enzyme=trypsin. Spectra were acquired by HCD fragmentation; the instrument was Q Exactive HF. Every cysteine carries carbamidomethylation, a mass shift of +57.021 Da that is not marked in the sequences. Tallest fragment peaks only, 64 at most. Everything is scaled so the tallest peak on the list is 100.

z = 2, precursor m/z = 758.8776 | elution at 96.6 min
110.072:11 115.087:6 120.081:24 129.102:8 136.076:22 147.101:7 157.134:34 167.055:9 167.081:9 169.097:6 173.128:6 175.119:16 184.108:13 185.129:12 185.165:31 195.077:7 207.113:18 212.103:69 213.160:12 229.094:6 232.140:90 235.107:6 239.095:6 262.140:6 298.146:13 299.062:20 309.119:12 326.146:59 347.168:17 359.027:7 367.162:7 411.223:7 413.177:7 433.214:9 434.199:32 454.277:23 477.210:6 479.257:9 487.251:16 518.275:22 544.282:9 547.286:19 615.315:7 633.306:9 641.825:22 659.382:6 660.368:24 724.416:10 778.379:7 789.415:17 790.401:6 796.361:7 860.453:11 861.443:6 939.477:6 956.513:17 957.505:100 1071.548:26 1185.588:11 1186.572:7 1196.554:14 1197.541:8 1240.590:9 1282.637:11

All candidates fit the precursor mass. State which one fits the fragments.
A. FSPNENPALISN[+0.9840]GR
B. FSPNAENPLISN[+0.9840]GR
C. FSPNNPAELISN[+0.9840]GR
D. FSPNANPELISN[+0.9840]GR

C. Matched fragment ions of the b and y series: 11 for A, 11 for B, 15 for C and 12 for D.

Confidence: confident
Interpreted peaks: immonium F 120.081 | PA internal 169.097 | y1 175.119 | PN-CO internal 184.108 | a2 207.113 | PN internal 212.103 | NN internal 229.094 | y2 232.140 | b2 235.107 | PNN internal 326.146 | y3 347.168 | PAEL internal 411.223 | SPNN internal 413.177 | y4 434.199 | y9++ 479.257 | y5 547.286 | y12-NH3++ 633.306 | y12++ 641.825 | y6 660.368 | y7 789.415 | y8 860.453 | y9-H2O 939.477 | y9 957.505 | y10 1071.548 | y11 1185.588 | y12 1282.637